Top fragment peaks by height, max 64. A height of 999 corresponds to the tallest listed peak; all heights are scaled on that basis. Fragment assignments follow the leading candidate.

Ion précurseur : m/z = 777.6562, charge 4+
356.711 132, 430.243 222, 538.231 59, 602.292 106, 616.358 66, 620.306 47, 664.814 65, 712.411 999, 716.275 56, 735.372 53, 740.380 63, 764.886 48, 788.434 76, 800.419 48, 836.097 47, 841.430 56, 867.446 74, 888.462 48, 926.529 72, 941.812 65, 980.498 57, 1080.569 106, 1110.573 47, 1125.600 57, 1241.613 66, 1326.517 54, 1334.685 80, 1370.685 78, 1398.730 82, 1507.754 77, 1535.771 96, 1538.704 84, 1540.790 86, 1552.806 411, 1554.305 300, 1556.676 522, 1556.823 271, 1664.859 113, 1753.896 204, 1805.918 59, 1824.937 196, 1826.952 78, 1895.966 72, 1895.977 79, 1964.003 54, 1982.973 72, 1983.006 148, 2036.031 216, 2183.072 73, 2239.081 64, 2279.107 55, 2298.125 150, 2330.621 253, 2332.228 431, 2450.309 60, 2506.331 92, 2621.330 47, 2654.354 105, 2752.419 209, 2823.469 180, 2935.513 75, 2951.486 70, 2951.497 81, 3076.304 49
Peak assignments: 356.711 -> y6++ | 430.243 -> y3+ | 602.292 -> b6+ | 712.411 -> y6+ | 740.380 -> y15-NH3++ | 836.097 -> y25+++ | 941.812 -> y28+++ | 1125.600 -> y10+ | 1241.613 -> b12+ | 1554.305 -> precursor++ | 1664.859 -> b17-H2O+ | 1753.896 -> b18+ | 1824.937 -> b19+ | 1895.977 -> b20+ | 1983.006 -> b21+ | 2036.031 -> b22-H2O+ | 2183.072 -> b23+ | 2279.107 -> b24-H2O+ | 2506.331 -> y25+ | 2752.419 -> y27+ | 2823.469 -> y28+ | 2951.497 -> y29+
Assignment: GVQAVM[+15.9949]GYKPGHGLVTAAAASAENVPGKPWK, probability 90%
Mods: oxidation on M6
Elemental formula: C139H219N39O40S
Theoretical neutral mass: 3106.6022 Da
Matched intensity: 45%
Protein match: Large subunit GTPase 1 homolog (Lsg1, Q3UM18)
Residues: 594-624
Precursor neutral mass: 3106.596 Da

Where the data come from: The biological source of the sample is Mus musculus. Recorded for this sample: treatment: proximity-dependent biotinylation of Lima1 interactors; extract: anti-biotin antibody enrichment of biotinylated peptides. Protein digestion was performed with trypsin. Spectra from timsTOF Pro. The peak lists were processed by MaxQuant, which moves fragments of known charge to their 1+ m/z.